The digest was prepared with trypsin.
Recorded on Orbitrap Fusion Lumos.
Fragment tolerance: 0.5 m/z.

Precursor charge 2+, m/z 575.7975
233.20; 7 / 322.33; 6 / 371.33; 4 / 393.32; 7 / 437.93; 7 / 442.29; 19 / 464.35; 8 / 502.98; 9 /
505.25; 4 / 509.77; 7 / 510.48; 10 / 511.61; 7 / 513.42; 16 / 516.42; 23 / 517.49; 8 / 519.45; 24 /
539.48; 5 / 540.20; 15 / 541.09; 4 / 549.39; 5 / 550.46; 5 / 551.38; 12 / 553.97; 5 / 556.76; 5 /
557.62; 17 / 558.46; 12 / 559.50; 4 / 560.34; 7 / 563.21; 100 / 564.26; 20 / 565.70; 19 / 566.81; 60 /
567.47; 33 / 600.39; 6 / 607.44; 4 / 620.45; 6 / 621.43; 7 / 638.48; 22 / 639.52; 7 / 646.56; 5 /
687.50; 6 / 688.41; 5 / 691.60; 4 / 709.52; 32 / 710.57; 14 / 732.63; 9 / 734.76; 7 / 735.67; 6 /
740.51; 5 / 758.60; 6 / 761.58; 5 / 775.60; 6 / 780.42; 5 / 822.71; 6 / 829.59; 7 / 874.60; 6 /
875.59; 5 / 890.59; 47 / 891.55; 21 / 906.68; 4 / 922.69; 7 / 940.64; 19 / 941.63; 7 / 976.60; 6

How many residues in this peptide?
The peptide is 12 residues long.

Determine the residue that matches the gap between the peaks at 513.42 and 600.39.
Gap 86.97: serine (S), residue mass 87.03.

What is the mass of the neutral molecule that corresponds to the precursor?
A neutral mass of 1149.580 Da follows from (m/z − 1.00728) × 2.

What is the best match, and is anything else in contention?
- AADALASSAAFR - almost certain, 99%

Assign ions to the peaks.
322.33 is y2+, 393.32 is y3+, 442.29 is b5+, 464.35 is y4+, 513.42 is b6+, 551.38 is y5+, 566.81 is p-H2O++, 600.39 is b7+, 620.45 is y6-H2O+, 621.43 is y6-NH3+, 638.48 is y6+, 639.52 is y6+ isotope, 687.50 is b8+, 709.52 is y7+, 710.57 is y7+ isotope, 740.51 is b9-H2O+, 758.60 is b9+, 829.59 is b10+, 976.60 is b11+

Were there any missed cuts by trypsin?
No missed cleavages.

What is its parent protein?
Exocyst complex component Sec8 (SEC8-1, D8S0W3), residues 621 to 632 (other genes whose proteins hold it: 1).